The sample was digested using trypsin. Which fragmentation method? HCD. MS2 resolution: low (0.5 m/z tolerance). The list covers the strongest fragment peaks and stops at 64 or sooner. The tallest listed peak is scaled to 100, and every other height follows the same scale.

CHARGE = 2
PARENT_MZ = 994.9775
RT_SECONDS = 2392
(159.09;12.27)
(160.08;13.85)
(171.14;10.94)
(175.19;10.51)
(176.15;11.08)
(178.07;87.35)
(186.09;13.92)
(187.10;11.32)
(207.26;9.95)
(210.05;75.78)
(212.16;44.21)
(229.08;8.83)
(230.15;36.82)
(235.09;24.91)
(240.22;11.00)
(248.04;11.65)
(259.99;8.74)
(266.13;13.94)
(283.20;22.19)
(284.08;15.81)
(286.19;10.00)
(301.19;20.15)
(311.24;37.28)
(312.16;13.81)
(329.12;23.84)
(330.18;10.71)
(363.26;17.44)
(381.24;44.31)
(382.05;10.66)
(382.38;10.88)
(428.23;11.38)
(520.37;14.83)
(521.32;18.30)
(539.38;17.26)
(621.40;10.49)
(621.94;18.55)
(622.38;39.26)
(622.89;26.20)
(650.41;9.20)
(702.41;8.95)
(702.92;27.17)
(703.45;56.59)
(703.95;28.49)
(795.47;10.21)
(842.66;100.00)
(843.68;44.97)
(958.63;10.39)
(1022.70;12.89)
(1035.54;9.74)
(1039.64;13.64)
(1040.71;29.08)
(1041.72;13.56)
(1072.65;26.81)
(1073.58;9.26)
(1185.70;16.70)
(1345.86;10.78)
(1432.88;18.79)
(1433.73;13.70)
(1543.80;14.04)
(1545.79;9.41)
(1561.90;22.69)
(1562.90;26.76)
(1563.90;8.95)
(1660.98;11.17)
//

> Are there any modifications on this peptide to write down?
Yes, carbamidomethylation on C8.

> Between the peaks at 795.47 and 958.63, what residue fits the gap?
The residue mass of tyrosine (Y) is 163.06, which matches the gap of 163.16.

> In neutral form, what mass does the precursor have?
The expression (m/z − 1.00728) × 2 evaluates to 1987.940 Da.

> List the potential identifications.
AASVVESC[+57.0215]INYQQGTPHK
ID confidence: confident, 99%

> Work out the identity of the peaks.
{"381.24": "y3", "795.47": "y7", "958.63": "y8", "1072.65": "y9", "1185.70": "y10", "1345.86": "y11", "1432.88": "y12", "1561.90": "y13", "1660.98": "y14", "230.15": "b3", "329.12": "b4", "428.23": "b5", "266.13": "y2-H2O", "363.26": "y3-H2O", "521.32": "y5-H2O", "650.41": "y6-NH3", "1543.80": "y13-H2O", "212.16": "b3-H2O", "311.24": "b4-H2O", "301.19": "a4", "539.38": "y5 or b6-H2O", "382.05": "y3 isotope", "1073.58": "y9 isotope", "1562.90": "y13 isotope"}

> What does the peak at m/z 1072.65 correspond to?
For m/z 1072.65, the assignment is y9: the last 9 residues (NYQQGTPHK), charge 1+.